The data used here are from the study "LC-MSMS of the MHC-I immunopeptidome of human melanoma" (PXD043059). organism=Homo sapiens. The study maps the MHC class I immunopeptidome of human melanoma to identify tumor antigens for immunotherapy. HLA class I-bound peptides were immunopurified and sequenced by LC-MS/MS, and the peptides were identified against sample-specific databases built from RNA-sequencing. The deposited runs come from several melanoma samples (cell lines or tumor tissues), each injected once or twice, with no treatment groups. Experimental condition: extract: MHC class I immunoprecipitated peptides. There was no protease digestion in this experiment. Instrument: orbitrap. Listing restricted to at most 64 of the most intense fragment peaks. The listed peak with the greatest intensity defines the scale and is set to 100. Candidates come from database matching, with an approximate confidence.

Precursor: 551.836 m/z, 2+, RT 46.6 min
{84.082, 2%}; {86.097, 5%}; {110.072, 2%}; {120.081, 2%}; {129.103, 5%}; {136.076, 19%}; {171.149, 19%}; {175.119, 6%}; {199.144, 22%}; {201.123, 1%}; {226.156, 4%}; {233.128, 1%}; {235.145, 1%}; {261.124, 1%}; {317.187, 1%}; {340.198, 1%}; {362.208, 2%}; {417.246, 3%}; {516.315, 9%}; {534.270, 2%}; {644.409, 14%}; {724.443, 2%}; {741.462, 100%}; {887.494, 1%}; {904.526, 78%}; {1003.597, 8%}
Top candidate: VVYPKVIER
Certainty: 99%
Modified residues: none
Elemental formula: C52H87N13O13
Monoisotopic mass: 1101.6546 Da
Intensity explained: 95%
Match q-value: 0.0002
From protein: Adenylosuccinate lyase (ADSL, P30566)
Location: 363-371
Order taken from the database: I7-E8
Fragment matches: imm K-17 at 84.082 | imm L/I at 86.097 | imm Y at 136.076 | a2 at 171.149 | y1 at 175.119 | b2 at 199.144 | int. PK at 226.156 | int. YP-28 at 233.128 | int. YP at 261.124 | b3 at 362.208 | y3 at 417.246 | y4 at 516.315 | y5 at 644.409 | y6-17 at 724.443 | y6 at 741.462 | y7-17 at 887.494 | y7 at 904.526 | y8 at 1003.597